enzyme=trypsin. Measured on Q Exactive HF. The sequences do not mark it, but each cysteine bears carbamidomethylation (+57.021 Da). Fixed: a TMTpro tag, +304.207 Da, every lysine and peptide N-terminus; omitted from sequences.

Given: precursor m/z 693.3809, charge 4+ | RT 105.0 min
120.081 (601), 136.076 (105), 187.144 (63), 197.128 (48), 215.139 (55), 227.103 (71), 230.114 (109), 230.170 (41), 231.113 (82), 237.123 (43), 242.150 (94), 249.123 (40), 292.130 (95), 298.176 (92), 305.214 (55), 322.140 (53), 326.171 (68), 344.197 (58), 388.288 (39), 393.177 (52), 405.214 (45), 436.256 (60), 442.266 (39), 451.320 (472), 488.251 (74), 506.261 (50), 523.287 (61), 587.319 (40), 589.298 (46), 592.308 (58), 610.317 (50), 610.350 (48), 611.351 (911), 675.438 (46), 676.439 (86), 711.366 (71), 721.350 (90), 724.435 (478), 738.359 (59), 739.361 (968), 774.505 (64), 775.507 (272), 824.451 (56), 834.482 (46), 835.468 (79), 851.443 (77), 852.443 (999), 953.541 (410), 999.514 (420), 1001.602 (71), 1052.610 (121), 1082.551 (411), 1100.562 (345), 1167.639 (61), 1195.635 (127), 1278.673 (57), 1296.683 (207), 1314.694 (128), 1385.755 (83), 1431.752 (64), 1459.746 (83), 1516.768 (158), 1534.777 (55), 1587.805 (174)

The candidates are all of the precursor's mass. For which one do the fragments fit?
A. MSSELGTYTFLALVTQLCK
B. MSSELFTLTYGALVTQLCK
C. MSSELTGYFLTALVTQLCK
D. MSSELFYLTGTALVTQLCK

The answer is B.

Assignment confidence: 0.99
Peaks accounted for: b5+ (852.44), b4+ (739.36), y2+ (611.35), F immonium (120.08), y3+ (724.44), y1+ (451.32), b6+ (999.51), b7-H2O+ (1082.55), y5+ (953.54), b7+ (1100.56), b9-H2O+ (1296.68), b12-H2O+ (1587.81), b11-H2O+ (1516.77), b9+ (1314.69), b8-H2O+ (1195.64), y6+ (1052.61), internal-TQ (230.11), Y immonium (136.08), internal-YGA (292.13), internal-QL (242.15), b4-H2O+ (721.35), b10-H2O+ (1459.75), p++ (1385.76), internal-FT-H2O (231.11), y4-NH3+ (835.47), a4+ (711.37), internal-TL-CO (187.14), b2+ (523.29), b1+ (436.26), b3-H2O+ (592.31), a5+ (824.45), internal-TL (215.14), b11+ (1534.78), cleaved tag (305.21), internal-TYG (322.14), internal-TYGA (393.18), b3+ (610.32), y8-NH3++ (610.35), internal-TL-H2O (197.13), y4-H2O+ (834.48), internal-YGAL (405.21), internal-FT (249.12), internal-LVTQ (442.27)